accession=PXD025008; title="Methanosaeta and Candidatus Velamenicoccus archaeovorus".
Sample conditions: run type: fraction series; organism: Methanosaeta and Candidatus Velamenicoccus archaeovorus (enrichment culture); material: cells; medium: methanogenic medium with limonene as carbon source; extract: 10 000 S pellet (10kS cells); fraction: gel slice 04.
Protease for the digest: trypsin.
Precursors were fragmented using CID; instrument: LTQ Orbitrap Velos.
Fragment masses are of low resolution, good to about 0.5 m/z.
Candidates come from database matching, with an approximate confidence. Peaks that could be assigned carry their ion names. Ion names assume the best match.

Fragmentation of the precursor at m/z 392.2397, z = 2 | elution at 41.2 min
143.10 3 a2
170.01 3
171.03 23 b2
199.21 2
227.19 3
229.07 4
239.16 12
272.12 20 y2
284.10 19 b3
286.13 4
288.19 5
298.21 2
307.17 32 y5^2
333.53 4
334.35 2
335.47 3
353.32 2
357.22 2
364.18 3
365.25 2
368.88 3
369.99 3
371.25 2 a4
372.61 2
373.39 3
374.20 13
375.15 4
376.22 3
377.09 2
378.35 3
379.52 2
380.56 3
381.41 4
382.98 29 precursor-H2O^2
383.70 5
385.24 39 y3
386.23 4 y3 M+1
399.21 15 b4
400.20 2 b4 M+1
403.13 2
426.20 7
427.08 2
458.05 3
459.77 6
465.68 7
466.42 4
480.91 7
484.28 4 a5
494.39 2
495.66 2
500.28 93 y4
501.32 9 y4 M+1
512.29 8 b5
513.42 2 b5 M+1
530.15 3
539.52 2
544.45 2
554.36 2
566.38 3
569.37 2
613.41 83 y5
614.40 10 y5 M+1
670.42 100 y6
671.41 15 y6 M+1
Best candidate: IGLDLPR
Estimated confidence: very strong
Not ruled out: n/a
Modified residues: none; Precursor mass error: -0.2 ppm; Intensity explained: 77%; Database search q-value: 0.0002